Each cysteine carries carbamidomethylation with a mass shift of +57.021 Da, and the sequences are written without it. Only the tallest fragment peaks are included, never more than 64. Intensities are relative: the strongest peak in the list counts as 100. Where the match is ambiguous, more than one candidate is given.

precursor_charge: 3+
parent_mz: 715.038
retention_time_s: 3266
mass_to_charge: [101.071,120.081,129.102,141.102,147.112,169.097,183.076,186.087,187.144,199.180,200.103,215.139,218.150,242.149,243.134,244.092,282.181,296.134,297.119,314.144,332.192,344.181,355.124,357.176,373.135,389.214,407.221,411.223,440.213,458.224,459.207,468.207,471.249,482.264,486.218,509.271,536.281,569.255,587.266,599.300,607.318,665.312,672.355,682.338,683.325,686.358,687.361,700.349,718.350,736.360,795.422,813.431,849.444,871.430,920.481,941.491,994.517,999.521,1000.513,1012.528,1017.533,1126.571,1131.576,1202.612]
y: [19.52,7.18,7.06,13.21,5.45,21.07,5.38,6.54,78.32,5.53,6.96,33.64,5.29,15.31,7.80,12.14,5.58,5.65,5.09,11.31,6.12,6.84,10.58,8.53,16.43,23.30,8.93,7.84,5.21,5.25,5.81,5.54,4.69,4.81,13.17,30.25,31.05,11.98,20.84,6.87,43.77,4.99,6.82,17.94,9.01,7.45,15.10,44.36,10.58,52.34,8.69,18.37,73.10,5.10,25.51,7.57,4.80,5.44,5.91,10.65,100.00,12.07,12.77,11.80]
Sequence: TLEDQIIQANPALEAFGNAK
P(correct): 99%
Also possible: none
Chemical formula: C94H151N25O32
Theoretical neutral mass: 2142.0957 Da
Backbone bonds with an ion: 18 of 19
Termini: one end was not made by the enzyme
Residues the ladder does not order: T1-L2
What each peak is:
1017.533 y10
187.144 a2
849.444 y8
736.360 y7
700.349 b6
607.318 y6
215.139 b2
536.281 y5
509.271 y10++
920.481 y9
389.214 y4
169.097 internal-PA
587.266 b5
101.071 immonium Q
813.431 b7
682.338 b6-H2O
373.135 internal-EDQ
242.149 internal-QI
141.102 internal-PA-CO
486.218 internal-LEDQ
1131.576 y11
244.092 internal-DQ
1126.571 b10
569.255 b5-H2O
1202.612 y12
314.144 internal-QAN
1012.528 b9
355.124 internal-EDQ-H2O
718.350 y7-H2O
683.325 b6-NH3
795.422 b7-H2O
357.176 internal-DQI
411.223 internal-PALE
243.134 internal-LE
941.491 b8
120.081 immonium F
129.102 y1-H2O
200.103 internal-QA
344.181 b3
672.355 a6
186.087 internal-AN
332.192 y3
1000.513 y10-NH3
459.207 b4
282.181 internal-PAL
147.112 y1
999.521 y10-H2O
218.150 y2
994.517 b9-H2O

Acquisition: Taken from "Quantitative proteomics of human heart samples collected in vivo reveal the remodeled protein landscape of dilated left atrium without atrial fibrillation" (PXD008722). This one is from Homo sapiens. The sample: material: right atrium biopsy; clinical group: mitral valve regurgitation; fraction: 8. Protein cleavage by trypsin. Note that the data were acquired on Q Exactive with HCD fragmentation.